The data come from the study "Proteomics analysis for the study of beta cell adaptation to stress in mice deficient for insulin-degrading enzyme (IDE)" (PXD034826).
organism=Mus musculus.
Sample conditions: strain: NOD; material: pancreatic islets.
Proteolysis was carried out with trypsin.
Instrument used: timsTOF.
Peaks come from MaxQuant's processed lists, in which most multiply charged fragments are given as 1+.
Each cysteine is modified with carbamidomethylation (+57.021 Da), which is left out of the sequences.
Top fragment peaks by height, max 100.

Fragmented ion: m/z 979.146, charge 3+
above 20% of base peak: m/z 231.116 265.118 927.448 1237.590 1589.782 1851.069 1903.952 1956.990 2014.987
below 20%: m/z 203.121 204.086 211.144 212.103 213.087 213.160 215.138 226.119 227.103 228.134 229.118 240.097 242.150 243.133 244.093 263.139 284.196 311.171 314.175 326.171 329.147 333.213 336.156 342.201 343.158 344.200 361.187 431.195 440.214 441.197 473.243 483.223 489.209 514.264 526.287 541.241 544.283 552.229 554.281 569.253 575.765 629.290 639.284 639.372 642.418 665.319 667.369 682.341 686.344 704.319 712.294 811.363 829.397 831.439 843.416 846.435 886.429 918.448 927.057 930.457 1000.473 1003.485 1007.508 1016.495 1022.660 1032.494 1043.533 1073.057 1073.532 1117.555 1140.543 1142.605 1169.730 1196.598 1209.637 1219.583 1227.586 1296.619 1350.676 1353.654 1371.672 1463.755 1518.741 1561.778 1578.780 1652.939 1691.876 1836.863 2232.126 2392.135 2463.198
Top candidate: MVIEACSLQPDIDILPHGDQTQIGER
Confidence in the match: confident, 99%
Modifications: only the fixed ones; Theoretical neutral mass: 2934.4215 Da; Matched intensity: 49%; Backbone bonds with an ion: 17 of 25; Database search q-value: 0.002
Ions assigned:
a2 203.121
LP internal 211.144
PD internal 213.087
VI internal 213.160
IE-CO internal 215.138
QP internal 226.119
DI internal 229.118
b2 231.116
LQ internal 242.150
IE internal 243.133
DQ internal 244.093
PDI internal 326.171
VIE internal 342.201
b3 344.200
y3 361.187
PDID internal 441.197
b4 473.243
b5 544.283
PDIDI internal 554.281
PDIDIL internal 667.369
y6-NH3 686.344
b6 704.319
y7 831.439
y15++ 846.435
b8-H2O 886.429
y9 1003.485
y18-H2O++ 1007.508
y18++ 1016.495
b9 1032.494
y19++ 1073.057
y10 1140.543
y21++ 1196.598
y11-H2O 1219.583
y11 1237.590
y23++ 1296.619
y12 1350.676
y13 1463.755
y14-NH3 1561.778
y14 1578.780
y15 1691.876
y17 1903.952
y18-NH3 2014.987
y20 2232.126
y21 2392.135
y22 2463.198